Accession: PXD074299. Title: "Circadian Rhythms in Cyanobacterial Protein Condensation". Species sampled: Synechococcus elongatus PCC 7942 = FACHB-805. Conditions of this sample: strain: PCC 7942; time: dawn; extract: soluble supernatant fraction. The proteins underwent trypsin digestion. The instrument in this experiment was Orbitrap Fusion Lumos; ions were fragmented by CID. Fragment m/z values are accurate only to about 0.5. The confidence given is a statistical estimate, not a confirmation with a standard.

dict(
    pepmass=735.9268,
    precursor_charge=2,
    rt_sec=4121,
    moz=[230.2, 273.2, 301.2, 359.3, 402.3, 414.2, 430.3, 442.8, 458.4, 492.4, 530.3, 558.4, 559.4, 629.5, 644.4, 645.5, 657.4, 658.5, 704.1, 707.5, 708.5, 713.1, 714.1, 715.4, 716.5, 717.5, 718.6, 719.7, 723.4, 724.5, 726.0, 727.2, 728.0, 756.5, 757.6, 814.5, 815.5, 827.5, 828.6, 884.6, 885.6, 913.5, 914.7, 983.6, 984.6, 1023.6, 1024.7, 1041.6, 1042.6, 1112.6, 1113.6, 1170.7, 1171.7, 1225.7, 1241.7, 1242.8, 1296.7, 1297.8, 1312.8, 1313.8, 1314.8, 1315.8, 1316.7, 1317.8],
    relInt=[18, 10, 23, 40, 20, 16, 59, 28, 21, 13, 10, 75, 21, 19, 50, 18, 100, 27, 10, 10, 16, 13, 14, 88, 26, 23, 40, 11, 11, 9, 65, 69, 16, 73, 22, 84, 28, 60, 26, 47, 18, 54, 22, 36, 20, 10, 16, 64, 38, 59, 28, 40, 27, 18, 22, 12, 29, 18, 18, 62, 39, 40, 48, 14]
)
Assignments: 359.3 [y3+] | 644.4 [y6+] | 715.4 [y7+] | 814.5 [y8+] | 913.5 [y9+] | 1041.6 [y10+] | 1170.7 [y11+] | 301.2 [b1+] | 430.3 [b2+] | 558.4 [b3+] | 657.4 [b4+] | 756.5 [b5+] | 827.5 [b6+] | 884.6 [b7+] | 983.6 [b8+] | 1112.6 [b9+] | 1225.7 [b10+] | 1296.7 [b11+] | 1024.7 [y10-NH3+] | 273.2 [a1+] | 402.3 [a2+] | 530.3 [a3+] | 629.5 [a4+] | 727.2 [parent-H2O++] | 559.4 [b3+ 13C] | 645.5 [y6+ 13C] | 658.5 [b4+ 13C] | 716.5 [y7+ 13C] | 757.6 [b5+ 13C] | 815.5 [y8+ 13C] | 828.6 [b6+ 13C] | 885.6 [b7+ 13C] | 914.7 [y9+ 13C] | 984.6 [b8+ 13C] | 1042.6 [y10+ 13C] | 1113.6 [b9+ 13C] | 1171.7 [y11+ 13C] | 1297.8 [b11+ 13C]
Proposed sequence: [TMT6plex]-AEQVVAGVELAR [99%]
Precursor mass error: -1.0 ppm | Intensity explained: 71% | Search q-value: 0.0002 | Stretches of unproven order: none